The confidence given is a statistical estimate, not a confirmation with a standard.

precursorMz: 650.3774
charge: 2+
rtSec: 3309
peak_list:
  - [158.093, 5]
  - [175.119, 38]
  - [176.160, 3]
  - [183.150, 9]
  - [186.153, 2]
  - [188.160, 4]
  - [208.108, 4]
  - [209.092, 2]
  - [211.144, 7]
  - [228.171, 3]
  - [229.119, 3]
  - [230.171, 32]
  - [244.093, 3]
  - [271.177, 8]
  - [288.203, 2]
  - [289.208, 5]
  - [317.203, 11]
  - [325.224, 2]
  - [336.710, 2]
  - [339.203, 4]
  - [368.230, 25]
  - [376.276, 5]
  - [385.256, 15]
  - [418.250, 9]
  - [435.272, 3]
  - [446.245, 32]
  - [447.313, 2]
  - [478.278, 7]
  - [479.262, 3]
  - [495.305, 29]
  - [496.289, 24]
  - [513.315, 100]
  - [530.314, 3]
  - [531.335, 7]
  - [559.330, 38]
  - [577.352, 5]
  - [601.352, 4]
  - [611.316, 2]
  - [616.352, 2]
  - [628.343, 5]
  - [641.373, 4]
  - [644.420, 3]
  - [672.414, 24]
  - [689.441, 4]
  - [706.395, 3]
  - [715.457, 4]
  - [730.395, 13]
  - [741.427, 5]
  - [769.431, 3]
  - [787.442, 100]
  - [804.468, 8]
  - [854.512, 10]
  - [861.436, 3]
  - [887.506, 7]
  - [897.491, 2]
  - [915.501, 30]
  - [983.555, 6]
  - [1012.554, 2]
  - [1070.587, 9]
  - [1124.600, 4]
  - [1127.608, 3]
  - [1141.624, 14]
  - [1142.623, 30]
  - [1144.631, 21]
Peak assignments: 158.09 y1-NH3, 175.12 y1, 183.15 int(PL-CO), 211.14 int(PL), 229.12 int(LD), 230.17 intact tag, 244.09 int(DQ), 271.18 y2-NH3, 288.20 y2, 289.21 a1, 317.20 b1, 339.20 int(QPL), 368.23 y3-NH3, 385.26 y3, 418.25 a2, 446.25 b2, 495.31 y4-H2O, 496.29 y4-NH3, 513.32 y4, 531.34 a3, 559.33 b3, 611.32 y5-NH3, 628.34 y5, 641.37 p-H2O++, 644.42 a4, 672.41 b4, 741.43 y6, 769.43 b5-H2O, 787.44 b5, 854.51 y7, 887.51 a6, 897.49 b6-H2O, 915.50 b6, 983.56 y8, 1012.55 b7
Sequence: (tmt)-SELLDQPLR
Posterior probability: 0.99
PTMs: a TMT 6/10/11-plex tag on the N-terminus
Monoisotopic mass: 1298.7397 Da
Intensity explained: 78%
Source protein: Phosphoribosylformylglycinamidine synthase (Pfas, P35421)
Taxon: Drosophila melanogaster
Measured neutral mass: 1298.740 Da
Apparently also in the isolation window: (tmt)-ATQAEMQAALESNK(tmt) (3+), giving 376.28 y1, 530.31 b3, 577.35 y3, 601.35 b4, 706.40 y4, 730.40 b5, 861.44 b6

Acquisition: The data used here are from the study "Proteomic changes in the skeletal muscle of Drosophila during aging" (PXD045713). organism=Drosophila melanogaster. Experimental condition: run type: fraction series; strain: w1118; material: thorax (skeletal muscle), male; mixed conditions: age 1 week and 8 weeks; fraction: 13. Proteolysis: trypsin. Recorded with HCD fragmentation (instrument: Orbitrap Fusion).